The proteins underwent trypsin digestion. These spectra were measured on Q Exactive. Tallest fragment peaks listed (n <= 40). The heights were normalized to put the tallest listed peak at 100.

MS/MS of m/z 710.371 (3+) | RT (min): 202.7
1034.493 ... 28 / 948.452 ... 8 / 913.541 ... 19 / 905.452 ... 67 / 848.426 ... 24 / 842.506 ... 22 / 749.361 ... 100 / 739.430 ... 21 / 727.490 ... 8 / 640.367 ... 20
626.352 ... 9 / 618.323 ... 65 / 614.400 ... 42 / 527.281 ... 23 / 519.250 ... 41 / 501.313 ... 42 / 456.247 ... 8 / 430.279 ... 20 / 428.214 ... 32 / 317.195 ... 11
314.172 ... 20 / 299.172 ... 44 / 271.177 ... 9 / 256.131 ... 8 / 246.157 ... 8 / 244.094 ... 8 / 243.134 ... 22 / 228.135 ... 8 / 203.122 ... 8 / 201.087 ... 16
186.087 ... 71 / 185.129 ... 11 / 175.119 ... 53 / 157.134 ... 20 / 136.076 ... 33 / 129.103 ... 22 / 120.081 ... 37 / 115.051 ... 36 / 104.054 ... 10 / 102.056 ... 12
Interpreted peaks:
- 102.056: Imm-E
- 104.054: Imm-M
- 157.134: a2
- 175.119: y1
- 185.129: b2
- 201.087: AE internal
- 228.135: GAV internal
- 244.094: ADG internal
- 314.172: VVD internal
- 428.214: b5
- 519.250: y4
- 527.281: b6
- 618.323: y5
- 640.367: b7
- 739.430: b8
- 749.361: y6
- 848.426: y7
- 905.452: y8
- 1034.493: y9
Plausible peptides:
1) IADGAVLVVDAAEGVMVNTER: secure
PTMs: none
Share of listed intensity explained: 54%
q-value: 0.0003
Residues the ladder does not order: I1-A2, D3-A5, V9-A12, N18-E20